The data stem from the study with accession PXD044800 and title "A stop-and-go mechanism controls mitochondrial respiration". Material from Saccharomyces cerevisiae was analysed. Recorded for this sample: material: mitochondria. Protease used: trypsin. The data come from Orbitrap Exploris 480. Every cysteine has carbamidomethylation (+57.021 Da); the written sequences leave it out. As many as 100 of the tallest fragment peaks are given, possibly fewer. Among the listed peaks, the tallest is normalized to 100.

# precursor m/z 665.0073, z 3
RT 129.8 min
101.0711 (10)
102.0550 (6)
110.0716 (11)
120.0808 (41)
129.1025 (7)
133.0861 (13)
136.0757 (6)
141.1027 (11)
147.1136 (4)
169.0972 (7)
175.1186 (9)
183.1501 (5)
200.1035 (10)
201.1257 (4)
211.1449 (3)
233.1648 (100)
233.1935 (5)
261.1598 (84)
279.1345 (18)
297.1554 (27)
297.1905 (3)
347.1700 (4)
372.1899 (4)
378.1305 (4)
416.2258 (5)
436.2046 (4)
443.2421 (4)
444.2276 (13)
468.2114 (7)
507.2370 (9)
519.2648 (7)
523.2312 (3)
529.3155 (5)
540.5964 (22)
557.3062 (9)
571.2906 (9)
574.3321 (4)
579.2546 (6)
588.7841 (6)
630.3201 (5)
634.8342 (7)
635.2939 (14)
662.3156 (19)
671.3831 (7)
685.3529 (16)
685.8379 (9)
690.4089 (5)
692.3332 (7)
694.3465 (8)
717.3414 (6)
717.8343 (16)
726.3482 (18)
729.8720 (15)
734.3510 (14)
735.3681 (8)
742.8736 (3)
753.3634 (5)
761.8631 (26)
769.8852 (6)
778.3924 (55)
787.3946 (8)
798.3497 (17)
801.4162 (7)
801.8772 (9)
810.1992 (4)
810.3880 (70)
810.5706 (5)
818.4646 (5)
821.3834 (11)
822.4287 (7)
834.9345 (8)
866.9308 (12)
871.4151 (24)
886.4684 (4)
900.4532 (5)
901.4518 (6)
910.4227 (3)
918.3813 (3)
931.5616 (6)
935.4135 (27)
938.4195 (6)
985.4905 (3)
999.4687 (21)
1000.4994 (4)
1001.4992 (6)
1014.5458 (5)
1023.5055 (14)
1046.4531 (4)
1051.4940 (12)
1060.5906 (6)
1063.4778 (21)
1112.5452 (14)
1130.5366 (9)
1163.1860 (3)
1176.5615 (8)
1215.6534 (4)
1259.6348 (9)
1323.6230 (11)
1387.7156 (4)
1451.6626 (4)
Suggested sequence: LFLPAQFLQHYQAM[Oxidation]NR - 0.99
Mods: oxidation on M14
Elemental formula: C92H137N25O23S
Calculated monoisotopic mass: 1992.0040 Da
Precursor mass error: -2.0 ppm
From protein: Protein PET122, mitochondrial (PET122, P10355)
Location: 95-110
Protein's organism: Saccharomyces cerevisiae
Order not fixed by the main ion series: L1-F2, M14-N15
Annotated peaks:
175.1186 → y_1
436.2046 → y_3
507.2370 → y_4
635.2939 → y_5
798.3497 → y_6
935.4135 → y_7
468.2114 → y_7++
1063.4778 → y_8
1176.5615 → y_9
588.7841 → y_9++
1323.6230 → y_10
662.3156 → y_10++
1451.6626 → y_11
726.3482 → y_11++
761.8631 → y_12++
810.3880 → y_13++
540.5964 → y_13+++
866.9308 → y_14++
261.1598 → b_2
571.2906 → y_5-CH4SO
871.4151 → y_7-CH4SO
918.3813 → y_7-NH3
999.4687 → y_8-CH4SO
1046.4531 → y_8-NH3
1259.6348 → y_10-CH4SO
630.3201 → y_10-CH4SO++
694.3465 → y_11-CH4SO++
717.8343 → y_11-NH3++
753.3634 → y_12-NH3++
778.3924 → y_13-CH4SO++
801.8772 → y_13-NH3++
834.9345 → y_14-CH4SO++
901.4518 → b_15-NH3++
233.1648 → a_2
141.1027 → internal PA-CO
169.0972 → internal PA
183.1501 → internal LP-CO
200.1035 → internal AQ
211.1449 → internal LP
297.1554 → internal PAQ
347.1700 → internal AQF
557.3062 → internal PAQFL
101.0711 → imm Q
110.0716 → imm H
120.0808 → imm F
136.0757 → imm Y